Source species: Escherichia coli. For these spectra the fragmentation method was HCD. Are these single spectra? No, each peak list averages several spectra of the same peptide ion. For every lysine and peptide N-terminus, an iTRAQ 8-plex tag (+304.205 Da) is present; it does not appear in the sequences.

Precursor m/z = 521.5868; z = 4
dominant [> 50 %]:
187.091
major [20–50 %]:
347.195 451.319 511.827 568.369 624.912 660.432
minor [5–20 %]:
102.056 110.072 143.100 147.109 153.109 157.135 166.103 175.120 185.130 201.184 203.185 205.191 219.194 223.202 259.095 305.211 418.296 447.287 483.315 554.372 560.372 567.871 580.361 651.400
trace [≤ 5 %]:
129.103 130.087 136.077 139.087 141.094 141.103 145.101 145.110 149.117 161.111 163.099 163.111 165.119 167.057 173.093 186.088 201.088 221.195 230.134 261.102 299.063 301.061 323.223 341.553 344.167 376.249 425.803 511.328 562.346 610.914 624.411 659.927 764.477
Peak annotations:
451.32,y1 +K
580.36,y2 +E
651.40,y3 +A
764.48,y4 +I
418.30,b1 +L
425.80,b2^2+ +K
483.32,b3^2+ +D
511.83,b4^2+ +G
568.37,b5^2+ +L
624.91,b6^2+ +L
660.43,b7^2+ +A
562.35,y2-H2O
102.06,immonium E
305.21,tag ion
Likeliest peptide: LKDGLLAIAEK (confident, 99%)
Modified residues: only the fixed ones; Chemical formula: C74[13C]21H167N22[15N]3O25; Theoretical neutral mass: 2082.3181 Da; Bonds covered: 10 of 10; Organism: Escherichia coli; Residues whose order the peaks leave open: none